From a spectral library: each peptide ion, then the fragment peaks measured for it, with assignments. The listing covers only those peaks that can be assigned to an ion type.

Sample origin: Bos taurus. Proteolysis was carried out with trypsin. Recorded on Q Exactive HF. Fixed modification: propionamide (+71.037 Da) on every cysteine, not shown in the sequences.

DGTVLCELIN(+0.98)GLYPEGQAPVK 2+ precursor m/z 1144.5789
1802.888,17.0 = y_16+
1499.807,19.2 = y_14+
1386.723,41.9 = y_13+
1273.639,100.0 = y_12+
1158.612,38.0 = y_11+
988.510,18.5 = y_9+
902.430,18.6 = b_8+
884.422,22.8 = b_8-H2O+
825.448,91.4 = y_8+
771.327,14.4 = b_7-H2O+
599.350,21.6 = y_6+
486.253,10.8 = b_5+
417.180,28.1 = internal-LCE
414.270,19.3 = y_4+
355.158,18.5 = b_4-H2O+
343.235,25.8 = y_3+
274.105,13.4 = b_3+
256.093,14.5 = b_3-H2O+
Estimated probability: 98%